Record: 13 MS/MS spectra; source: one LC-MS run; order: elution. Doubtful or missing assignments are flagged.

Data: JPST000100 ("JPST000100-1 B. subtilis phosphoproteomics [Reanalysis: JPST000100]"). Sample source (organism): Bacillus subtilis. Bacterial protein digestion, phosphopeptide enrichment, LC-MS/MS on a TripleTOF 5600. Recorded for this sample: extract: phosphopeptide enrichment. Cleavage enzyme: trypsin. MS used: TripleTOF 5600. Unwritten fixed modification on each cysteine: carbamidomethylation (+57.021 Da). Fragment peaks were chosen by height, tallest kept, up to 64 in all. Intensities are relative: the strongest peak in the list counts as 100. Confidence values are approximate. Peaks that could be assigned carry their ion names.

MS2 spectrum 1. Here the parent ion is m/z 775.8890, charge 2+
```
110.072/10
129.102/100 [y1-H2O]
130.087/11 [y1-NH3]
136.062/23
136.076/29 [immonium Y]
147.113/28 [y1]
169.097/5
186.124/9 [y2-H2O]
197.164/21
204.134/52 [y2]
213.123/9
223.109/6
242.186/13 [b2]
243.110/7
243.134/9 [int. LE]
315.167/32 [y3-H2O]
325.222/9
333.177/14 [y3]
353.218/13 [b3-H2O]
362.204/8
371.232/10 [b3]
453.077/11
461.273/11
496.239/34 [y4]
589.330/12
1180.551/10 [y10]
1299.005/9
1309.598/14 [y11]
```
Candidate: KLELENAEQYEGK (prob. 99%)

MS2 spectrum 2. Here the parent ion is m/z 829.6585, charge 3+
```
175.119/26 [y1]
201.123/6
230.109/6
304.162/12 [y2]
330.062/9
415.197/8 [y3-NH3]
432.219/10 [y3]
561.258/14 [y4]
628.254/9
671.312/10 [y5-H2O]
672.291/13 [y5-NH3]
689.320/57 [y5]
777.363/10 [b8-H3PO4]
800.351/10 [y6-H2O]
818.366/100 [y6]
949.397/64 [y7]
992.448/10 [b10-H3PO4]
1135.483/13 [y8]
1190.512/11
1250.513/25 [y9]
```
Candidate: IGET(ph)HEGASQM(ox)DWMEQEQER (prob. 60%); or IGETHEGAS(ph)QM(ox)DWMEQEQER (prob. 40%)
The fragments leave the site open.

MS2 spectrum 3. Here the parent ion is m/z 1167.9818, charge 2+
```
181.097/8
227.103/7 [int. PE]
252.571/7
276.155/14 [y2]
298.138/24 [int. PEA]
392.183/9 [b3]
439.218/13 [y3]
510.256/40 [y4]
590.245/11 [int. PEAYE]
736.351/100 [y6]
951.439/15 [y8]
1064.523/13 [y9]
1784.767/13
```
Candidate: LDYCSNCNDELNTPEAYEK (prob. 90%)

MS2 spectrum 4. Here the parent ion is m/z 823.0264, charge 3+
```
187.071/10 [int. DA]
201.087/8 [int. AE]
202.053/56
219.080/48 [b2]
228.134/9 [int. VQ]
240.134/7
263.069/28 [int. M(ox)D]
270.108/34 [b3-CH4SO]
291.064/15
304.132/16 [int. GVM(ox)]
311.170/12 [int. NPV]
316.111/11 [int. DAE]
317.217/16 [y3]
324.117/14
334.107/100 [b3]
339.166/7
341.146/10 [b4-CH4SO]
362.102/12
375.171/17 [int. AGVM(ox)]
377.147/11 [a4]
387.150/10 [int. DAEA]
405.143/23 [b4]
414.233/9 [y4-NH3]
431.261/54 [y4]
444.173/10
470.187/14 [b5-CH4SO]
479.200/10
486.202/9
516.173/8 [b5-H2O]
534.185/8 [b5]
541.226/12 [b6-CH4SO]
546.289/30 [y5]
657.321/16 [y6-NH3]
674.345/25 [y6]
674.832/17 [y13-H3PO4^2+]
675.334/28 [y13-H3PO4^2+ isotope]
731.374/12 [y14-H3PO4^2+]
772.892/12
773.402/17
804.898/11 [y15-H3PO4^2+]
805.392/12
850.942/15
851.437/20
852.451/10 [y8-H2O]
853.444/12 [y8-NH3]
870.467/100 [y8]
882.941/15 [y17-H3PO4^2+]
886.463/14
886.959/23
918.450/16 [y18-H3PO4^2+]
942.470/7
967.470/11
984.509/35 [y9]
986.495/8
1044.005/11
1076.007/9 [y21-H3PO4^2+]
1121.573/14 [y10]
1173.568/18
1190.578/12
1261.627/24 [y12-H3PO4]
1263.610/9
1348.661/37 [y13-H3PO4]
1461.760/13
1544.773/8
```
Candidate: AM(ox)DAEAGVM(ox)ISAS(ph)HNPVQDNGIK (prob. 85%); or AM(ox)DAEAGVM(ox)IS(ph)ASHNPVQDNGIK (prob. 15%)
The fragments leave the site open.

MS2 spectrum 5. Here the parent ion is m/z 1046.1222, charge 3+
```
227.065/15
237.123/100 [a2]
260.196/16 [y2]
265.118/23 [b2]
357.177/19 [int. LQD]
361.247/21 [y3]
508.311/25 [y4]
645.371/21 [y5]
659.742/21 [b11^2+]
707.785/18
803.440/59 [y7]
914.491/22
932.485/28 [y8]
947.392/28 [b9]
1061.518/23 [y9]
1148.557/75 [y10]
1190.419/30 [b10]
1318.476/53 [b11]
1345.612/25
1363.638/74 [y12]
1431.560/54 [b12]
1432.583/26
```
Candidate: TYGTGTHNDY(ph)QLQDVSQSEEGTHFTIK (prob. 55%); or TYGT(ph)GTHNDYQLQDVSQSEEGTHFTIK (prob. 15%); or TYGTGT(ph)HNDYQLQDVSQSEEGTHFTIK (prob. 15%); or TY(ph)GTGTHNDYQLQDVSQSEEGTHFTIK (prob. 10%)
The fragments leave the site open.

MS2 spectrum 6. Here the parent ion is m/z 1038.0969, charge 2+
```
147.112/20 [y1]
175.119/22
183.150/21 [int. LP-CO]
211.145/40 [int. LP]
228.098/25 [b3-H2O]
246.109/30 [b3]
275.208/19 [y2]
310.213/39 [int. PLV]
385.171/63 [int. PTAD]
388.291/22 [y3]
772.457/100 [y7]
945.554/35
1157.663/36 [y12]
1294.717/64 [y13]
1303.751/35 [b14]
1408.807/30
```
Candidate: STGLPLVLHGGTGIPTADIKK (prob. 90%)

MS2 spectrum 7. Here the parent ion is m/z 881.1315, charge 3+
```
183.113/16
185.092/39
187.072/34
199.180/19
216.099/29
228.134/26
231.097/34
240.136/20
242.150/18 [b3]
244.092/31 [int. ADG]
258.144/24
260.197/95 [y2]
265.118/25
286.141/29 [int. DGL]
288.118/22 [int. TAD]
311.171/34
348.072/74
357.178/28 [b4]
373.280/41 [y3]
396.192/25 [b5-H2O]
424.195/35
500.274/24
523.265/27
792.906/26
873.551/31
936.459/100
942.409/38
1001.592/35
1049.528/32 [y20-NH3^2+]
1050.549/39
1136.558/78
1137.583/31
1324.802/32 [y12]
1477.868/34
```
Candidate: GLADGLVS(ph)GAAHSTADTVRPALQIIK (prob. 20%); or GLADGLVSGAAHS(ph)TADTVRPALQIIK (prob. 15%); or GLADGLVSGAAHST(ph)ADTVRPALQIIK (prob. 15%); or GLADGLVSGAAHSTADT(ph)VRPALQIIK (prob. 5%)
The fragments leave the site open.

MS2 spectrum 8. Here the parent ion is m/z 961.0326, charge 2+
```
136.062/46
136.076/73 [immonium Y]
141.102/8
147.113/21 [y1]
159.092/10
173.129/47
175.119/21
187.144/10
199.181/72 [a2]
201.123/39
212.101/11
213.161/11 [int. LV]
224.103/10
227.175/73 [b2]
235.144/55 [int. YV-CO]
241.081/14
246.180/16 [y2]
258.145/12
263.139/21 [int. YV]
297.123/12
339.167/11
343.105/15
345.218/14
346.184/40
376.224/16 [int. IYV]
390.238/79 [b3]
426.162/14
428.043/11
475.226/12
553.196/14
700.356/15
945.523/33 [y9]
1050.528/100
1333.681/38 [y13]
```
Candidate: IIYVVSDSVGETAELVVK (prob. 90%)

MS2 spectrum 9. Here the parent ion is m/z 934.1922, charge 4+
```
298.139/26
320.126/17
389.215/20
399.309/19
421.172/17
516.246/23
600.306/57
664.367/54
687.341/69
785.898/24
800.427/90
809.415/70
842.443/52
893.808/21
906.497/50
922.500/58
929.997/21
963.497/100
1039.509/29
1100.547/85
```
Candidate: unknown

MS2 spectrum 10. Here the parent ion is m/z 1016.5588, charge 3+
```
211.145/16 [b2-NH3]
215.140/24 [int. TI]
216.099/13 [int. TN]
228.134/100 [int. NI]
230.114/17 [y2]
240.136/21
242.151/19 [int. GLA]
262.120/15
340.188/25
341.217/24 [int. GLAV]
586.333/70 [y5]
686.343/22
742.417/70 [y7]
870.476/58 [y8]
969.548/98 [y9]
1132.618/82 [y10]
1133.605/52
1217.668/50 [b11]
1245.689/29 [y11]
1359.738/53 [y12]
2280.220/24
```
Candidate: VKYTVNQTIGLAVDSVNIYVQGVRVTNP (prob. 90%)

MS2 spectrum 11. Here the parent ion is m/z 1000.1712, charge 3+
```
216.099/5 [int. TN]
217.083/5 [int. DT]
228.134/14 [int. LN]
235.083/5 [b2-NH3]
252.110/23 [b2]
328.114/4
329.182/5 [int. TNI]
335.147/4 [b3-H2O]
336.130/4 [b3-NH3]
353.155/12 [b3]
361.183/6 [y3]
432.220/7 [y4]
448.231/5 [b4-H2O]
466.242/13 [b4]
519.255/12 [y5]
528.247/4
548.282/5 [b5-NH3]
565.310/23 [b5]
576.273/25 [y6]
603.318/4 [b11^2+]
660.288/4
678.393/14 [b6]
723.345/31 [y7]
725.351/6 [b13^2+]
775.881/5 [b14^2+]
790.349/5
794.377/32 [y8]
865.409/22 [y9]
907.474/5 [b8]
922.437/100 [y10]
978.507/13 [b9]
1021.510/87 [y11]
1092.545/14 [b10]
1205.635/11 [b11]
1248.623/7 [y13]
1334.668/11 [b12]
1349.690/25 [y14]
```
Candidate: NHTIVLNDANLEDTVTNIVGAAFGSAGER (prob. 99%)

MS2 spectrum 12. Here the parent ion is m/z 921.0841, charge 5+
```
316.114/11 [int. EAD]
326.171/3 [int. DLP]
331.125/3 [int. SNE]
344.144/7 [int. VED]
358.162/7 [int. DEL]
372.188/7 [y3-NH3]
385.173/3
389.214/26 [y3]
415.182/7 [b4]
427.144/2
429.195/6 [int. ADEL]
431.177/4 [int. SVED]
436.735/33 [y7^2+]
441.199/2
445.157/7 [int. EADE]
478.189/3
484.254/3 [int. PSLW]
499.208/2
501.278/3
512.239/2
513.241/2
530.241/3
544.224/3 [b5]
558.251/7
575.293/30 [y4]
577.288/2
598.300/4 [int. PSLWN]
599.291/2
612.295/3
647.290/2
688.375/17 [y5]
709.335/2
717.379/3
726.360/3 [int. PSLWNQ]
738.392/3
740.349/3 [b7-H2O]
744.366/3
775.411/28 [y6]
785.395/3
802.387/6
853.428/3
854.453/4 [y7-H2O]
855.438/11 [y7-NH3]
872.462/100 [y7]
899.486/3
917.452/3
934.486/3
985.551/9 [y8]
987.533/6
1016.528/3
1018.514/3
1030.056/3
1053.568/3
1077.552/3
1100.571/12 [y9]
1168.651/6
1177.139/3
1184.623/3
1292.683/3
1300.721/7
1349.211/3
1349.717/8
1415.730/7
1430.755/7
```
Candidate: VEADELTYPLHIIIRYEIEKAIFSNEVSVEDLPSLWNQK (prob. 90%)

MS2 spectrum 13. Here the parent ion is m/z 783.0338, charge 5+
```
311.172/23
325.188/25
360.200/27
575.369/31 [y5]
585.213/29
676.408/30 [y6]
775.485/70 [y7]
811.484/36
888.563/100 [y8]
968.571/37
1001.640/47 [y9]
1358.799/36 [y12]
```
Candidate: EMLPIVDKPTIQYIIEEAVEAGIEDIIIVTGKSKR (prob. 60%)